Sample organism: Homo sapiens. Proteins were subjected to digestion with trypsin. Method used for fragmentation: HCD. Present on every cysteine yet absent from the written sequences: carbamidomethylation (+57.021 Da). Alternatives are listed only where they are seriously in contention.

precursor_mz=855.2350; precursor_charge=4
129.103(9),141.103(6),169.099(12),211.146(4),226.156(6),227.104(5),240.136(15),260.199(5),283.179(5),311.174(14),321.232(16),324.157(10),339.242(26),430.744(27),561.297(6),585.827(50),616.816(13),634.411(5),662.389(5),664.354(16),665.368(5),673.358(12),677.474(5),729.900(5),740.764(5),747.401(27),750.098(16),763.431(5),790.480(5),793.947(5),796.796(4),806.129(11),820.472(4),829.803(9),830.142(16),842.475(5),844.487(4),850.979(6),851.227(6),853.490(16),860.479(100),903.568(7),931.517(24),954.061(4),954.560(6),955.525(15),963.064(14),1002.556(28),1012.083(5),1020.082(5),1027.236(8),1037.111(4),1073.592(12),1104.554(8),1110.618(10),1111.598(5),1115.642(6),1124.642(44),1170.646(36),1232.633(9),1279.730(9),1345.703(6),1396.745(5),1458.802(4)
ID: KPLPPTPEEDQILKKPLPPEPAAAPVSTSELK
Chance of being right: 99%
Elemental formula: C156H257N37O48; Theoretical neutral mass: 3416.8807 Da; Mass error: +8.8 ppm; Species: Homo sapiens; Measured neutral mass: 3416.911 Da; Order taken from the database: K1-P2, P4-D10, K15-L17, P19-E20, S27-E30, L31-K32
Fragment ions: y1-H2O = 129.103, int. PA-CO = 141.103, int. PA = 169.099, int. PL = 211.146, b2 = 226.156, int. PE = 227.104, int. PAA = 240.136, y2 = 260.199, int. PAAA = 311.174, b3-H2O = 321.232, int. PPE = 324.157, b3 = 339.242, y12 2+ = 585.827, b11 2+ = 616.816, y6 = 664.354, b12 2+ = 673.358, b13 2+ = 729.900, y15 2+ = 747.401, b20 3+ = 750.098, y7 = 763.431, b14 2+ = 793.947, b22 3+ = 806.129, b23 3+ = 829.803, b23 3+ M+1 = 830.142, b8-H2O = 842.475, prec-NH3 4+ = 850.979, prec-NH3 4+ M+1 = 851.227, b24 3+ = 853.490, y9 = 931.517, b17-H2O 2+ = 954.061, b17-NH3 2+ = 954.560, b17 2+ = 963.064, y10 = 1002.556, y29 3+ = 1027.236, y20 2+ = 1037.111, y11 = 1073.592, b10 = 1104.554, b20-H2O 2+ = 1115.642, b20 2+ = 1124.642, y12 = 1170.646, b11 = 1232.633, b24 2+ = 1279.730, b12 = 1345.703, y14 = 1396.745, b13 = 1458.802